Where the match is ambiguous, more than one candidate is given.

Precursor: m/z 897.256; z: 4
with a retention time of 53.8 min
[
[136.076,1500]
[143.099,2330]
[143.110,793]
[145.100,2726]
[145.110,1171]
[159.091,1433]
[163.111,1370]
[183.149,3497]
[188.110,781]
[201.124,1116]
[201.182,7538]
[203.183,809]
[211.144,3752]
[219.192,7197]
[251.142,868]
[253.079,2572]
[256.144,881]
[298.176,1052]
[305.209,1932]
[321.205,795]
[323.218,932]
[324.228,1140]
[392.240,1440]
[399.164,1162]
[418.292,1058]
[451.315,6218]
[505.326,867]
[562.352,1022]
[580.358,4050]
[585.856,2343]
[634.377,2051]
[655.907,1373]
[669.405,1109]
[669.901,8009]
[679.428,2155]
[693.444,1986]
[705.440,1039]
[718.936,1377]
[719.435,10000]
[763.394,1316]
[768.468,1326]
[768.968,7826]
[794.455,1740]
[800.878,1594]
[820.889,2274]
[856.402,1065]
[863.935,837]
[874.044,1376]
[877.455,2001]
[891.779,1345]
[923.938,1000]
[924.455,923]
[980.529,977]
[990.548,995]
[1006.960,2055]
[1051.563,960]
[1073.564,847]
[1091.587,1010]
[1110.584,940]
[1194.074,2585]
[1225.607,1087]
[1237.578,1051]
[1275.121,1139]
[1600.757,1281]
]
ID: [iTRAQ8plex]-K[iTRAQ8plex]VGYNPAVVPIIPISGFN[Deamidated]GDNMLEK[iTRAQ8plex]
P(correct): 0.95
Modifications: an iTRAQ 8-plex tag on the N-terminus, an iTRAQ 8-plex tag on K1, deamidation on N18 and an iTRAQ 8-plex tag on K25 | Chemical formula: C143[13C]21H265N38[15N]3O45S | Explained intensity: 40% | Bond coverage: 12 of 24 | Precursor neutral mass: 3584.995 Da
Labelled peaks:
[
[136.076,1500] immonium Y
[143.099,2330] unknown
[143.110,793] unknown
[145.100,2726] unknown
[145.110,1171] unknown
[159.091,1433] unknown
[163.111,1370] unknown
[183.149,3497] unknown
[188.110,781] unknown
[201.124,1116] unknown
[201.182,7538] unknown
[203.183,809] unknown
[211.144,3752] unknown
[219.192,7197] unknown
[251.142,868] unknown
[253.079,2572] unknown
[256.144,881] unknown
[298.176,1052] int(PIS)
[305.209,1932] whole tag
[321.205,795] unknown
[323.218,932] unknown
[324.228,1140] int(PII)
[392.240,1440] unknown
[399.164,1162] unknown
[418.292,1058] unknown
[451.315,6218] y(1)
[505.326,867] unknown
[562.352,1022] y(2)-H2O
[580.358,4050] y(2)
[585.856,2343] b(5) 2+
[634.377,2051] b(6) 2+
[655.907,1373] unknown
[669.405,1109] unknown
[669.901,8009] b(7) 2+
[679.428,2155] unknown
[693.444,1986] y(3)
[705.440,1039] unknown
[718.936,1377] unknown
[719.435,10000] b(8) 2+
[763.394,1316] unknown
[768.468,1326] unknown
[768.968,7826] b(9) 2+
[794.455,1740] unknown
[800.878,1594] unknown
[820.889,2274] unknown
[856.402,1065] unknown
[863.935,837] y(13) 2+
[874.044,1376] b(11) 2+
[877.455,2001] unknown
[891.779,1345] unknown
[923.938,1000] unknown
[924.455,923] unknown
[980.529,977] unknown
[990.548,995] unknown
[1006.960,2055] unknown
[1051.563,960] unknown
[1073.564,847] unknown
[1091.587,1010] unknown
[1110.584,940] y(7)
[1194.074,2585] unknown
[1225.607,1087] y(8)
[1237.578,1051] unknown
[1275.121,1139] unknown
[1600.757,1281] unknown
]

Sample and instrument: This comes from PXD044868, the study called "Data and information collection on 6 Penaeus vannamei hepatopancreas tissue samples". The analysed material came from Penaeus vannamei. Experimental condition: material: hepatopancreas; treatment: white spot syndrome virus infection; time: 12 h post infection. Digestion protease: trypsin. Instrument = Q Exactive HF.